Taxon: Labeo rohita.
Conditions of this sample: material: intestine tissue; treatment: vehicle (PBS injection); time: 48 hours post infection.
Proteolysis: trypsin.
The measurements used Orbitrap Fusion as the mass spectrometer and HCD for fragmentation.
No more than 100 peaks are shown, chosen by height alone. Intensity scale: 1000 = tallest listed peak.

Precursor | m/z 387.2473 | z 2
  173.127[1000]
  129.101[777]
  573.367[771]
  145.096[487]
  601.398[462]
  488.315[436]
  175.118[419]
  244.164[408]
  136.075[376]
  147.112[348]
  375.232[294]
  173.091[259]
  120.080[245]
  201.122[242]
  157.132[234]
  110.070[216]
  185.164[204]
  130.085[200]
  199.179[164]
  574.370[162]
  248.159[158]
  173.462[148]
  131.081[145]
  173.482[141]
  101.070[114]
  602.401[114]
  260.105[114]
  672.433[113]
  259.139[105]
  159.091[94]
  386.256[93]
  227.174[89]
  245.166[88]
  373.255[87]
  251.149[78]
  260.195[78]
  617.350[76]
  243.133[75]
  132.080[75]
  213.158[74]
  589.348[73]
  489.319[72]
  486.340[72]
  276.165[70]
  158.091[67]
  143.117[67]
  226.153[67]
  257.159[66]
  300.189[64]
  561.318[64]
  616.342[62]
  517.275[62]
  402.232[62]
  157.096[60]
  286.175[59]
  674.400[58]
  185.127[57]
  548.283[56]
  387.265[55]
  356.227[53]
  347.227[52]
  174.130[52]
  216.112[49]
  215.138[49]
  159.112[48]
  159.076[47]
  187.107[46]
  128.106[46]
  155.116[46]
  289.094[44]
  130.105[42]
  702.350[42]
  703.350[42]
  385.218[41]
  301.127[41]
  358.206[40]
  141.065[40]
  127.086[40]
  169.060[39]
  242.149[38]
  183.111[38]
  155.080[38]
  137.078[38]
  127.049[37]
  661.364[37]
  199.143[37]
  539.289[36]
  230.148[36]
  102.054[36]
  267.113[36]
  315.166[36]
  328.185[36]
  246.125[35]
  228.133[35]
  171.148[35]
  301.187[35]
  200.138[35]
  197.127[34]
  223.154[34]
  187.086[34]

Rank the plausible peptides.
* TALLVTR, probability 98%

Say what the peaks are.
mz,ion
145.10,a_2
601.40,y_5
488.32,y_4
175.12,y_1
375.23,y_3
173.09,b_2
602.40,y_5 iso1
672.43,y_6
259.14,y_2-NH3
489.32,y_4 iso1
276.17,y_2
158.09,y_1-NH3
286.18,b_3
358.21,y_3-NH3
155.08,b_2-H2O